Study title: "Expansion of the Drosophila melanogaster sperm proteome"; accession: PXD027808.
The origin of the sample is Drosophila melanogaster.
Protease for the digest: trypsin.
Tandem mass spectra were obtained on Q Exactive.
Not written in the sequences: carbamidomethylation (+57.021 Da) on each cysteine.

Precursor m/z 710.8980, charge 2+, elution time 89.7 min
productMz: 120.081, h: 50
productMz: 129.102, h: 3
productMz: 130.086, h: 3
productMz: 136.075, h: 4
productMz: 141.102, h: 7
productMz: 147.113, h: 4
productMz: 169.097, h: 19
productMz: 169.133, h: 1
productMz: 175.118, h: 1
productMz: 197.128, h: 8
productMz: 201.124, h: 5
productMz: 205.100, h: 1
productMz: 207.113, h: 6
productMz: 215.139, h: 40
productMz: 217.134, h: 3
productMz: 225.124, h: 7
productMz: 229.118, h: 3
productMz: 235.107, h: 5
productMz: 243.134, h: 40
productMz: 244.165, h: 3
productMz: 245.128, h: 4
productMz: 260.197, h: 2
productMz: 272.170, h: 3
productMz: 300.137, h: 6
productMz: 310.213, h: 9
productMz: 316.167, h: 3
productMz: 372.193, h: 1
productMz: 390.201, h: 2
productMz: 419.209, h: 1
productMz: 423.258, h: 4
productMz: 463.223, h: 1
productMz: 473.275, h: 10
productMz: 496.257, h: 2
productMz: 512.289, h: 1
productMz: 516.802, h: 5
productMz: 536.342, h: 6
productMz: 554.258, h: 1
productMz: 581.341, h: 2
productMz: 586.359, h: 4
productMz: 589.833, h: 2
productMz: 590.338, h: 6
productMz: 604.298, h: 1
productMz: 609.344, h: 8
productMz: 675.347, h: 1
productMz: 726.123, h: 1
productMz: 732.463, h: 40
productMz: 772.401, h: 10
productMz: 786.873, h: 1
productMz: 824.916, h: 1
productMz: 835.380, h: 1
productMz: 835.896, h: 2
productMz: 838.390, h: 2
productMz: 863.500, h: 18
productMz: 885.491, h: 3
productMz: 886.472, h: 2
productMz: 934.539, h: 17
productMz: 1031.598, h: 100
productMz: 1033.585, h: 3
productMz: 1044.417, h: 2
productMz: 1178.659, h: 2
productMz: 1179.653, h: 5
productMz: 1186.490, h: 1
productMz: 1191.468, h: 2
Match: ELFPAMPVLYIK
Match probability: 0.99
Alternatives: none close
Modifications: none
Backbone bonds with an ion: 9 of 11
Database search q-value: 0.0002
Neutral mass: 1419.781 Da
Order not shown by the fragments: E1-L2, P7-V8
Fragment assignments: {"immonium F": 120.081, "y1-H2O": 129.102, "y1-NH3": 130.086, "immonium Y": 136.075, "PA-CO internal": 141.102, "y1": 147.113, "PA internal": 169.097, "PV-CO internal": 169.133, "PV internal": 197.128, "a2": 215.139, "FP-CO internal": 217.134, "b2-H2O": 225.124, "b2": 243.134, "FP internal": 245.128, "y2": 260.197, "PAM internal": 300.137, "PVL internal": 310.213, "FPA internal": 316.167, "b3-H2O": 372.193, "b3": 390.201, "y3": 423.258, "PVLY internal": 473.275, "PAMPV internal": 496.257, "y4": 536.342, "PVLYI internal": 586.359, "y10(2+)": 589.833, "PAMPVL internal": 609.344, "y6": 732.463, "y7": 863.500, "y8": 934.539, "y9": 1031.598, "y10": 1178.659}